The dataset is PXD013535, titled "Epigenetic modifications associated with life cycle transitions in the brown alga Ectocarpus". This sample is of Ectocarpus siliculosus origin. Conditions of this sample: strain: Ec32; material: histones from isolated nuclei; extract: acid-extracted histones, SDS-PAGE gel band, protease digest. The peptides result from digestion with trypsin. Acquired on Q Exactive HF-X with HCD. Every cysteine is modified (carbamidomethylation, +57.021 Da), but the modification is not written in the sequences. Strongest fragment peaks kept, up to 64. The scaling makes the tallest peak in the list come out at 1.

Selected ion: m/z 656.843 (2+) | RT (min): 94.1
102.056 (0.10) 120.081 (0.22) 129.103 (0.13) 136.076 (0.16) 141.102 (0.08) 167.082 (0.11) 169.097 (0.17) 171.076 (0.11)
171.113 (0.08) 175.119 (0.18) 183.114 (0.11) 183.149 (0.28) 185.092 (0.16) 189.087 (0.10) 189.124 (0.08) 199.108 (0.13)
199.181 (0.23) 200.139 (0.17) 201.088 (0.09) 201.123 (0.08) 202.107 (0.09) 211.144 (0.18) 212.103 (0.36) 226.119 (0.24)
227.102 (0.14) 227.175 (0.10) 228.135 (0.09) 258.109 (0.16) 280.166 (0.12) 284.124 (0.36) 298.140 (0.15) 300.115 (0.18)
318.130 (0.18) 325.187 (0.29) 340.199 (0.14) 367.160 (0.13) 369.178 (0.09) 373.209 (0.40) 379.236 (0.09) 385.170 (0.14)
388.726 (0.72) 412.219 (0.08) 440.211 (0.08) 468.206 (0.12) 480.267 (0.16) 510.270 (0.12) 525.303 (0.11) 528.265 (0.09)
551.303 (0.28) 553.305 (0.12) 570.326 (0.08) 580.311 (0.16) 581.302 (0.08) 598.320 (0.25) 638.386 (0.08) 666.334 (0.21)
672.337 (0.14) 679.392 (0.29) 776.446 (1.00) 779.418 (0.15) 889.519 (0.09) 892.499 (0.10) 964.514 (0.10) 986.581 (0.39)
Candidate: TSELPLPAMPSLG, probable, 90%
Calculated monoisotopic mass: 1311.6744 Da | Bonds covered: 6 of 12 | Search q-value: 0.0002 | Source protein: ATP-dependent Clp protease proteolytic subunit (clpP, D7G5V8) | Protein positions: 252-264 | Observed mass: 1311.671 Da | Order not shown by the fragments: T1-S2, L4-P5, P7-M9, P10-S11, L12-G13
Matched peaks: 102.06 -> immonium E, 171.08 -> b2-H2O, 171.11 -> y2-H2O, 189.09 -> b2, 189.12 -> y2, 300.12 -> b3-H2O, 318.13 -> b3, 373.21 -> y4, 528.27 -> b5, 672.34 -> y7
Probable co-eluting peptide: QVAEGLPADTPLPPFFLR [z=3] - 175.12 -> y1, 228.14 -> b2, 598.32 -> b6, 679.39 -> y5, 776.45 -> y6, 986.58 -> y8